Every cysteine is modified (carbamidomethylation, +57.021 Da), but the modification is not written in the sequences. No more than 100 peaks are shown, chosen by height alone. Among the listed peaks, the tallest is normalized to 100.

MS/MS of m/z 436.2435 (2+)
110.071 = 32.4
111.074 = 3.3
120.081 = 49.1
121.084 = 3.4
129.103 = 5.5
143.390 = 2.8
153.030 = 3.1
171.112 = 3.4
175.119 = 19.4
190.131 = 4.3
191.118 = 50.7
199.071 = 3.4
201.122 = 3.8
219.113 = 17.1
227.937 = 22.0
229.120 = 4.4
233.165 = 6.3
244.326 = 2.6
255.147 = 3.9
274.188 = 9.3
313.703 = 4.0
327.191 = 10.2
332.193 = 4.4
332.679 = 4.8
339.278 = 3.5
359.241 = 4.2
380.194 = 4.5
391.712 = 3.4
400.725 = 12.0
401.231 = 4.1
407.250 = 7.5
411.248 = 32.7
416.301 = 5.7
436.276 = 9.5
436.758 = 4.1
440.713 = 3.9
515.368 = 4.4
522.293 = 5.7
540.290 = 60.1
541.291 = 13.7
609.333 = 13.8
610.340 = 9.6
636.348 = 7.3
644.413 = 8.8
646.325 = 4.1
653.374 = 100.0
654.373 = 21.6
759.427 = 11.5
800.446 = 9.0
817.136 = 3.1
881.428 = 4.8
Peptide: AFLEHVR
Chance of being right: 0.99
Alternative assignments: -
Mods: none
Calculated monoisotopic mass: 870.4712 Da
Precursor mass error: +1.4 ppm
Matched intensity: 71%
Organism: Heterocephalus glaber
Neutral mass: 870.472 Da
Stretches of unproven order: none
Marked peaks: y5 at 653.374; y4 at 540.290; a2 at 191.118; imm. F at 120.081; y3 at 411.248; imm. H at 110.071; y5 13C at 654.373; y1 at 175.119; b2 at 219.113; y4 13C at 541.291; y6 2+ at 400.725; y5 2+ at 327.191; y2 at 274.188; y6 at 800.446; y5-NH3 at 636.348; int. LEH at 380.194; b3 at 332.193; imm. F 13C at 121.084; imm. H 13C at 111.074

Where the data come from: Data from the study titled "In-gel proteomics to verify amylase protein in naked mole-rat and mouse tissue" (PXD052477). The study's record names Mus musculus and Heterocephalus glaber. Sample details: extract: in-gel tryptic digest. Digestion: trypsin. Mass spectrometer: Orbitrap Exploris 480. Fragmentation method: HCD.